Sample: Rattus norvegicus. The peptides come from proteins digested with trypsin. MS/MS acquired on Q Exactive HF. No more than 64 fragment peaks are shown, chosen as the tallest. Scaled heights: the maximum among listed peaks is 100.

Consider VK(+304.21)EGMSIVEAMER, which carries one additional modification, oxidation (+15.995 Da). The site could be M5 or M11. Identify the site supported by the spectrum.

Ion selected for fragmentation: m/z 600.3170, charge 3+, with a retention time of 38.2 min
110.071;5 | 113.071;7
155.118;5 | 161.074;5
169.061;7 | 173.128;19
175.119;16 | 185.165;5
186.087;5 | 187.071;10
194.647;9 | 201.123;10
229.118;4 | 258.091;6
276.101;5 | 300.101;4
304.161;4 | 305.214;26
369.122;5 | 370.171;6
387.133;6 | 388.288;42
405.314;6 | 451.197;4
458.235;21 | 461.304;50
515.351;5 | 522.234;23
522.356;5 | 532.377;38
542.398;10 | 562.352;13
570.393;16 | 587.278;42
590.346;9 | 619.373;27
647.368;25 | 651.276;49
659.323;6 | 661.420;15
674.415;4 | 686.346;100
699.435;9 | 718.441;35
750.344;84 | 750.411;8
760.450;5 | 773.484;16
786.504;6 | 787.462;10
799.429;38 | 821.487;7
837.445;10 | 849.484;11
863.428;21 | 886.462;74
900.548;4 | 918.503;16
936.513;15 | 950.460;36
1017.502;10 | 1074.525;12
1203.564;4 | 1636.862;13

Answer: M11 (VK(+304.21)EGMSIVEAM(+15.99)ER). Take y5 at 651.276, y6 at 750.344 and y8 at 950.460: this evidence fits M11 and not M5.

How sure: secure, 99%
Ion assignments: y6-CH4SO (686.346), y6 (750.344), y8-CH4SO (886.462), y5 (651.276), y5-CH4SO (587.278), b2 (532.377), y7-CH4SO (799.429), y8 (950.460), b4 (718.441), internal K(+304.21)EG (619.373), tag ion (305.214), y4 (522.234), y7 (863.428), y4-CH4SO (458.235), y1 (175.119), b6-H2O (918.503), b6 (936.513), b3 (661.420), y10-CH4SO (1074.525), b5 (849.484), y9-CH4SO (1017.502), internal K(+304.21)EGM (750.411), a5 (821.487), internal GMS-H2O (258.091), b2-NH3 (515.351), internal GMS (276.101), y2 (304.161), y11-CH4SO (1203.564), y3 (451.197)